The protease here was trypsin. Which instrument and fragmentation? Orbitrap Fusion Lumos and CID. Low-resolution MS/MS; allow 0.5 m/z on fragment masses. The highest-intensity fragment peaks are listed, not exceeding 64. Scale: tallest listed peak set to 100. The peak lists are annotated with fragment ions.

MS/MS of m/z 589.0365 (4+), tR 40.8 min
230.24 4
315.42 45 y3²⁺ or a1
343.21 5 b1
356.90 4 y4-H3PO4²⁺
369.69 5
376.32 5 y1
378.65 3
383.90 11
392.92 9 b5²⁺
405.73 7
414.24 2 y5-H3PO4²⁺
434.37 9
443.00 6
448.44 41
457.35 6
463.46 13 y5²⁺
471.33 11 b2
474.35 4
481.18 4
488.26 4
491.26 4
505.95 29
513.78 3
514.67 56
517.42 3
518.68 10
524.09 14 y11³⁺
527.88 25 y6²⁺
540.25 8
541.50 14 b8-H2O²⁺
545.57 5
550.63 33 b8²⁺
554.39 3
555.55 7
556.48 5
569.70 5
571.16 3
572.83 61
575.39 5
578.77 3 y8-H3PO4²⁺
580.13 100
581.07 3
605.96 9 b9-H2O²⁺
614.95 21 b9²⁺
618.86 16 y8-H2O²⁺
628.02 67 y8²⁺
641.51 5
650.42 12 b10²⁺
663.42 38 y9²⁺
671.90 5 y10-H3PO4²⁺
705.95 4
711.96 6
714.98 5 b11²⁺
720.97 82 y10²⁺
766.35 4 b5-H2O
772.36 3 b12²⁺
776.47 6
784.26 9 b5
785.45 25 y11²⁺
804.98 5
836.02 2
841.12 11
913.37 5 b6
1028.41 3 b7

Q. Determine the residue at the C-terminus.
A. Lysine, written K.

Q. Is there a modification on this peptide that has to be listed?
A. Yes, the peptide bears a TMT 6/10/11-plex tag on the N-terminus, phosphorylation on T13 and a TMT 6/10/11-plex tag on K16.

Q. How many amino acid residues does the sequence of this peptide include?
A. Its length is 16 residues.

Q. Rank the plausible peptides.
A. (tmt)-IQDPTEDAEAEDT(ph)PRK(tmt)
How sure: confident

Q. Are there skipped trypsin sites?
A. 1, C-terminal to R15.

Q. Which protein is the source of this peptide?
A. Histone-lysine N-methyltransferase NSD2 (NSD2, O96028), residues 532 to 547.

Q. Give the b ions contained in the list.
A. b1, b2, b5, b6, b7, b8, b9, b10, b11 and b12.